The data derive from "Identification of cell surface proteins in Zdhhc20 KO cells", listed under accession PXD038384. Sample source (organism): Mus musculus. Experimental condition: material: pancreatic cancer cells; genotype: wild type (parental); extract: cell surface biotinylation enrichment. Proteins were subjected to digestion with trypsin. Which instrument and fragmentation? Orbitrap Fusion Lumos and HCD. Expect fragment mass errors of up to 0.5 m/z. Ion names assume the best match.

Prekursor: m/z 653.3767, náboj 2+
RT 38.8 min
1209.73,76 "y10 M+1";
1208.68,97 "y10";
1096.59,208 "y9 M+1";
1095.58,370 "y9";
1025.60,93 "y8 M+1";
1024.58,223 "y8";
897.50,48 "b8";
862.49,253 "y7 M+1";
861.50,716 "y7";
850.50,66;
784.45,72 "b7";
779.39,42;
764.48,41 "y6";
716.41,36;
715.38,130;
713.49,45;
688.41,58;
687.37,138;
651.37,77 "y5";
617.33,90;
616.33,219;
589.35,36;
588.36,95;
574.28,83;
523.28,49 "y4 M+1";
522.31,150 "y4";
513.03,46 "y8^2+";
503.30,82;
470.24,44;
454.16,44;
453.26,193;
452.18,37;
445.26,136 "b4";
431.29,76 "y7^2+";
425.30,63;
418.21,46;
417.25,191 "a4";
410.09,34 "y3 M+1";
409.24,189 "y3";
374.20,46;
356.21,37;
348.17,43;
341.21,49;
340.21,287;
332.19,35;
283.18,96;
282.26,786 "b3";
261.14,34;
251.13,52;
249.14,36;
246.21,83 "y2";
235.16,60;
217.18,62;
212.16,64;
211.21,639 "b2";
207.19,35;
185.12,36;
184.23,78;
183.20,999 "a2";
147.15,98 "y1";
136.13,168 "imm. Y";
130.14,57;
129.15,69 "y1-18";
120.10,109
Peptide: PLAYPLEIYVK (prob. 99%)
PTMs: none | Calculated monoisotopic mass: 1304.7380 Da | Bonds covered: 10 of 10 | Organism: Mus musculus